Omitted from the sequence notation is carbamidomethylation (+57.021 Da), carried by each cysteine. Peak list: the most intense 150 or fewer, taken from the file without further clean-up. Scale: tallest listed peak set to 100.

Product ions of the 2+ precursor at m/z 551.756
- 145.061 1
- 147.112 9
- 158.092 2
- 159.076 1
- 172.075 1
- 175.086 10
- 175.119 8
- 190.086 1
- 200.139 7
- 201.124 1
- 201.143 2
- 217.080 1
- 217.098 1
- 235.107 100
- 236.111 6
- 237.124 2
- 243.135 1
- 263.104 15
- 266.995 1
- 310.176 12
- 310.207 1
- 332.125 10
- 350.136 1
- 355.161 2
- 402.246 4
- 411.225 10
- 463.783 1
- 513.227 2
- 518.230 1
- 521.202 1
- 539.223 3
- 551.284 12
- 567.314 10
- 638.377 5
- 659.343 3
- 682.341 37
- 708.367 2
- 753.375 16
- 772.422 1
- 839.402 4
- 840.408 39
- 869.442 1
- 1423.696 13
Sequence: DFSAN[+0.9840]GVTYK (0.99)
Chemical formula: C49H71N11O18; Backbone bonds with an ion: 7 of 9; From protein: phosphoglucomutase (alpha-D-glucose-1,6-bisphosphate-dependent) (pgm-1, Q21742); Observed mass: 1101.497 Da; Order not fixed by the main ion series: D1-F2, G6-V7
Ion assignments:
m/z 235.107: a2
m/z 840.408: y8
m/z 682.341: y6
m/z 753.375: y7
m/z 263.104: b2
m/z 310.176: y2
m/z 332.125: b3-H2O
m/z 567.314: y5
m/z 411.225: y3
m/z 147.112: y1
m/z 236.111: a2 M+1
m/z 350.136: b3
m/z 201.124: int(VT)
m/z 159.076: int(SA)

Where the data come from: The biological source of the sample is Caenorhabditis elegans. Recorded for this sample: material: whole worm lysate, RNA bait pulldown; time: gravid adult; medium: NGM plates with E. coli HB101. Proteins were digested with trypsin. Instrument | Q Exactive. The peak lists were processed by MaxQuant, which moves fragments of known charge to their 1+ m/z.